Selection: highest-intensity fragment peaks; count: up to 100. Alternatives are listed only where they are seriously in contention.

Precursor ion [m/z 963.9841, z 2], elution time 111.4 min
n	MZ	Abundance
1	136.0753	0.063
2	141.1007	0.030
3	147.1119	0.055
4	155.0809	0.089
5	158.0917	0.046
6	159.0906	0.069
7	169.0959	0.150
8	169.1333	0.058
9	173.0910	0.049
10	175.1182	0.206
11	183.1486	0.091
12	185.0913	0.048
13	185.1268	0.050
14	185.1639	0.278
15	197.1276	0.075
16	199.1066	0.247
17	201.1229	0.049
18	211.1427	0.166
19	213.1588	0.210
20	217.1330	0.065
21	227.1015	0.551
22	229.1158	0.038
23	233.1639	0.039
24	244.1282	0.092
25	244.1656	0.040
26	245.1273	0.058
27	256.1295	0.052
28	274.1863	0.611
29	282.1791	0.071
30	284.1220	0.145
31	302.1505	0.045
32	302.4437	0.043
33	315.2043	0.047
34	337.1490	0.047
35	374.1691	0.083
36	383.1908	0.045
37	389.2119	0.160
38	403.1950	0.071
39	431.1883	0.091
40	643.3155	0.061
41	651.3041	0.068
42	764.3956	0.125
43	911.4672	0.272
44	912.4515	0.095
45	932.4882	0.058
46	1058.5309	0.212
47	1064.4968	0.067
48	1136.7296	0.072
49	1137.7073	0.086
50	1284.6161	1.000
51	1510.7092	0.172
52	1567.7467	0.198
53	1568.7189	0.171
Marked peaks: 175.12 y(1), 274.19 y(2), 389.21 y(3), 651.30 y(5), 764.40 y(6), 911.47 y(7), 1058.53 y(8), 1284.62 y(10), 1510.71 y(12), 1567.75 y(13), 213.16 b(2), 158.09 y(1)-NH3, 185.16 a(2), 155.08 int. GP, 199.11 int. PE-CO, 227.10 int. PE, 284.12 int. GPE, 302.15 int. FGP, 374.17 int. PEF, 431.19 int. FGPE
Peptide: VLFGPEPEFFLFDDVR - 0.99
Error: -1.4 ppm
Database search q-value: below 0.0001
Neutral mass: 1925.954 Da
Order taken from the database: V1-L2, P5-E6, P7-E8, F12-D13

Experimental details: The proteins were cleaved with trypsin. Recorded on Q Exactive.